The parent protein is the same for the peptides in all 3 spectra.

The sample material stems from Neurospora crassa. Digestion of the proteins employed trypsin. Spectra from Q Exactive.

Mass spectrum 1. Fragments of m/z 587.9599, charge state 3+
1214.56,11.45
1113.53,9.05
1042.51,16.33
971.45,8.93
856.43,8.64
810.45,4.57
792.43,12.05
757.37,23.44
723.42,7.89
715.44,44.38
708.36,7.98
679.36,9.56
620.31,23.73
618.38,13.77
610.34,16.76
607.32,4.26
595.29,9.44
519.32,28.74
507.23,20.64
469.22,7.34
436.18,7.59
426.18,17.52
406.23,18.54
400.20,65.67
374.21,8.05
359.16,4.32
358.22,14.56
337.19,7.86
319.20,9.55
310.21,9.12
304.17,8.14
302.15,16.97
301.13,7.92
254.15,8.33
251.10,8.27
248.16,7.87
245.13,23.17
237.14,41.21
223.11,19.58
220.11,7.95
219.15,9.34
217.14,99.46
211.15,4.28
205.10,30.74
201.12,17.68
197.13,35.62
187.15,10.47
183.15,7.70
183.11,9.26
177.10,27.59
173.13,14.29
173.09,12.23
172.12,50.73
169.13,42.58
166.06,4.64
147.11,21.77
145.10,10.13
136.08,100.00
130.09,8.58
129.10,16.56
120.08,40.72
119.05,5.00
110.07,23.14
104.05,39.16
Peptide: MLGFVTAADVHLAC[Carbamidomethyl]EK - almost certain
Fragment ions:
1214.56,11.45 [y11]
1113.53,9.05 [y10]
1042.51,16.33 [y9]
971.45,8.93 [y8]
856.43,8.64 [y7]
810.45,4.57 [none]
792.43,12.05 [none]
757.37,23.44 [y6]
723.42,7.89 [none]
715.44,44.38 [none]
708.36,7.98 [none]
679.36,9.56 [none]
620.31,23.73 [y5]
618.38,13.77 [none]
610.34,16.76 [none]
607.32,4.26 [none]
595.29,9.44 [none]
519.32,28.74 [none]
507.23,20.64 [y4]
469.22,7.34 [none]
436.18,7.59 [y3]
426.18,17.52 [none]
406.23,18.54 [none]
400.20,65.67 [none]
374.21,8.05 [none]
359.16,4.32 [internal-TAAD]
358.22,14.56 [none]
337.19,7.86 [none]
319.20,9.55 [none]
310.21,9.12 [none]
304.17,8.14 [internal-GFV]
302.15,16.97 [b3]
301.13,7.92 [none]
254.15,8.33 [none]
251.10,8.27 [none]
248.16,7.87 [none]
245.13,23.17 [b2]
237.14,41.21 [none]
223.11,19.58 [none]
220.11,7.95 [none]
219.15,9.34 [none]
217.14,99.46 [a2]
211.15,4.28 [none]
205.10,30.74 [none]
201.12,17.68 [none]
197.13,35.62 [none]
187.15,10.47 [none]
183.15,7.70 [none]
183.11,9.26 [none]
177.10,27.59 [none]
173.13,14.29 [none]
173.09,12.23 [none]
172.12,50.73 [none]
169.13,42.58 [none]
166.06,4.64 [none]
147.11,21.77 [y1]
145.10,10.13 [none]
136.08,100.00 [none]
130.09,8.58 [y1-NH3]
129.10,16.56 [y1-H2O]
120.08,40.72 [imm F]
119.05,5.00 [none]
110.07,23.14 [imm H]
104.05,39.16 [imm M]

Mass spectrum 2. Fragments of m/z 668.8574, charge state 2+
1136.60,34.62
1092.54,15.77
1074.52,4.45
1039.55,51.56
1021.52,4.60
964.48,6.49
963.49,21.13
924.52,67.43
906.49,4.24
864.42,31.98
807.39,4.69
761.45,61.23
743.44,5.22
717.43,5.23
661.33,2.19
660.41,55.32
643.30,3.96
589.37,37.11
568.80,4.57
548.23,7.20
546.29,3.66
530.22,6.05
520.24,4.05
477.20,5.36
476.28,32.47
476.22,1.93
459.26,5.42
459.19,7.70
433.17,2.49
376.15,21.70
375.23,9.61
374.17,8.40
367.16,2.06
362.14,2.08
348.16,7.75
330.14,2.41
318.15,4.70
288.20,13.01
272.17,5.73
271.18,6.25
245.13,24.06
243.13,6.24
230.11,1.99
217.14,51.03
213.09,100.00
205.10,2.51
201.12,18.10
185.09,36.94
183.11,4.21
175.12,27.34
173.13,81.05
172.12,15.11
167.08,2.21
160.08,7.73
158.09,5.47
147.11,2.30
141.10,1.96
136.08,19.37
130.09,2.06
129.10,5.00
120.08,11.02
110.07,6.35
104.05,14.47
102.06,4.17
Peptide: SLPDYTAITSIR - almost certain
Fragment ions:
1136.60,34.62 [y10]
1092.54,15.77 [none]
1074.52,4.45 [none]
1039.55,51.56 [y9]
1021.52,4.60 [none]
964.48,6.49 [none]
963.49,21.13 [none]
924.52,67.43 [y8]
906.49,4.24 [none]
864.42,31.98 [none]
807.39,4.69 [none]
761.45,61.23 [y7]
743.44,5.22 [y7-H2O]
717.43,5.23 [none]
661.33,2.19 [none]
660.41,55.32 [y6]
643.30,3.96 [none]
589.37,37.11 [y5]
568.80,4.57 [y10^2]
548.23,7.20 [internal-PDYTA]
546.29,3.66 [none]
530.22,6.05 [none]
520.24,4.05 [none]
477.20,5.36 [internal-PDYT]
476.28,32.47 [y4]
476.22,1.93 [none]
459.26,5.42 [y4-NH3]
459.19,7.70 [none]
433.17,2.49 [none]
376.15,21.70 [internal-PDY]
375.23,9.61 [y3]
374.17,8.40 [none]
367.16,2.06 [none]
362.14,2.08 [none]
348.16,7.75 [none]
330.14,2.41 [none]
318.15,4.70 [none]
288.20,13.01 [y2]
272.17,5.73 [none]
271.18,6.25 [y2-NH3]
245.13,24.06 [none]
243.13,6.24 [none]
230.11,1.99 [none]
217.14,51.03 [none]
213.09,100.00 [internal-PD]
205.10,2.51 [none]
201.12,18.10 [b2]
185.09,36.94 [internal-PD-CO]
183.11,4.21 [b2-H2O]
175.12,27.34 [y1]
173.13,81.05 [a2]
172.12,15.11 [none]
167.08,2.21 [none]
160.08,7.73 [none]
158.09,5.47 [y1-NH3]
147.11,2.30 [none]
141.10,1.96 [none]
136.08,19.37 [imm Y]
130.09,2.06 [none]
129.10,5.00 [none]
120.08,11.02 [none]
110.07,6.35 [none]
104.05,14.47 [none]
102.06,4.17 [none]

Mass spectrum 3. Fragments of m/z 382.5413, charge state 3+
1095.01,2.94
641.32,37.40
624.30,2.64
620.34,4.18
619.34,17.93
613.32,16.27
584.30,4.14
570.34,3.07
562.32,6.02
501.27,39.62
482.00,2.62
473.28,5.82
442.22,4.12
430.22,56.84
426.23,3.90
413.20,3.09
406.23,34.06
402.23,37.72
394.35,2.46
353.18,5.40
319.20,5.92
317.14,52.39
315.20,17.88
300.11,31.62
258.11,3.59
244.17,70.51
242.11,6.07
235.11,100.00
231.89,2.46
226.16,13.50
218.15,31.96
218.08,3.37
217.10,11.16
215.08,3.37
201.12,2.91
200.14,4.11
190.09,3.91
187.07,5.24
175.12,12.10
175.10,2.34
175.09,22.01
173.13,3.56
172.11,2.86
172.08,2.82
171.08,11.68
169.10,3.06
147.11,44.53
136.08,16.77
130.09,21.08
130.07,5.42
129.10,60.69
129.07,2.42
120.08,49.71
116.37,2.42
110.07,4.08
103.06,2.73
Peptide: C[Carbamidomethyl]RLPGGVSTAK - almost certain
Fragment ions:
1095.01,2.94 [none]
641.32,37.40 [b6]
624.30,2.64 [b6-NH3]
620.34,4.18 [none]
619.34,17.93 [y7]
613.32,16.27 [a6]
584.30,4.14 [b5]
570.34,3.07 [none]
562.32,6.02 [y6]
501.27,39.62 [none]
482.00,2.62 [none]
473.28,5.82 [none]
442.22,4.12 [none]
430.22,56.84 [b3]
426.23,3.90 [none]
413.20,3.09 [b3-NH3]
406.23,34.06 [y4]
402.23,37.72 [a3]
394.35,2.46 [none]
353.18,5.40 [none]
319.20,5.92 [y3]
317.14,52.39 [b2]
315.20,17.88 [none]
300.11,31.62 [b2-NH3]
258.11,3.59 [none]
244.17,70.51 [none]
242.11,6.07 [none]
235.11,100.00 [none]
231.89,2.46 [none]
226.16,13.50 [none]
218.15,31.96 [y2]
218.08,3.37 [none]
217.10,11.16 [none]
215.08,3.37 [none]
201.12,2.91 [y2-NH3]
200.14,4.11 [y2-H2O]
190.09,3.91 [none]
187.07,5.24 [none]
175.12,12.10 [none]
175.10,2.34 [none]
175.09,22.01 [none]
173.13,3.56 [none]
172.11,2.86 [none]
172.08,2.82 [none]
171.08,11.68 [none]
169.10,3.06 [none]
147.11,44.53 [y1]
136.08,16.77 [none]
130.09,21.08 [y1-NH3]
130.07,5.42 [none]
129.10,60.69 [y1-H2O]
129.07,2.42 [none]
120.08,49.71 [none]
116.37,2.42 [none]
110.07,4.08 [none]
103.06,2.73 [none]

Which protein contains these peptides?
Sulfite reductase [NADPH] subunit beta (cys-4, Q7S8U6).